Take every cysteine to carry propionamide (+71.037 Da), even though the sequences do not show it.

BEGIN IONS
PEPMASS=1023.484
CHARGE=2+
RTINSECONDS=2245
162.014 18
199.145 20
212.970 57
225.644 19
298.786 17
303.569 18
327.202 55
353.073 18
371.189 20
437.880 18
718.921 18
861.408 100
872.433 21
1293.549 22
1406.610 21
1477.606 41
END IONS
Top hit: VVQLEANCQEPCQDTVK, probable
PTMs: only the fixed ones; Theoretical neutral mass: 2044.9558 Da; Cleavages seen: 4 of 16; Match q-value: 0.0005; Protein match: Fibrinogen gamma-B chain (FGG, P12799); Location: 152-168; Order not shown by the fragments: L4-A6, N7-E10, P11-K17
Assigned peaks:
* 199.145 = b2
* 327.202 = b3
* 861.408 = y7
* 1406.610 = y11

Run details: The sample was prepared from Bos taurus. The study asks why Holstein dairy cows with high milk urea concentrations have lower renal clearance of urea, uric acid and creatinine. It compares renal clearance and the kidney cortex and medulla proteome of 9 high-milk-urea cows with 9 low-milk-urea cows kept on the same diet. Sample details: strain: German Holstein; material: kidney cortex and medulla; medium: total mixed ration, 15% crude protein. The digesting enzyme was trypsin. What were the spectra measured on? Q Exactive HF.